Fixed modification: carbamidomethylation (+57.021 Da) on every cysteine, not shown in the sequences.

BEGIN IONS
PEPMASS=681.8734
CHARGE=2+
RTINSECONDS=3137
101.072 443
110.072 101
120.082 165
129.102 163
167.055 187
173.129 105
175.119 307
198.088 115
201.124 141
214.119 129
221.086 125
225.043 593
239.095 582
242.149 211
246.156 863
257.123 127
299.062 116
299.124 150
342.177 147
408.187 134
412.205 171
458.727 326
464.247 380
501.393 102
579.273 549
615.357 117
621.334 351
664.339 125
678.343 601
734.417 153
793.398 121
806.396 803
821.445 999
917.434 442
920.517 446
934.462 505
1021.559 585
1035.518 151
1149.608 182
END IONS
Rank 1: VNQTVSLFLDAR
ID confidence: 99%
Modifications: none
Chemical formula: C60H99N17O19
Error: +1.4 ppm
Bonds covered: 8 of 11
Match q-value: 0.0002
Neutral mass: 1361.732 Da
Peak annotations: 101.072 = immonium Q; 120.082 = immonium F; 175.119 = y1; 214.119 = b2; 246.156 = y2; 342.177 = b3; 621.334 = y5; 734.417 = y6; 821.445 = y7; 920.517 = y8; 1021.559 = y9; 1149.608 = y10

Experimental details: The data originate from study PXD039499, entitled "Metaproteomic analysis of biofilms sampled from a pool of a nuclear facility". Recorded for this sample: organism: biofilm bacterial community (Sphingomonas, Caulobacter, Acidovorax); material: biofilm scraped from pool wall; setting: storage pool for radioactive materials in a nuclear facility. The enzyme used for digestion was trypsin. Recorded on Q Exactive HF.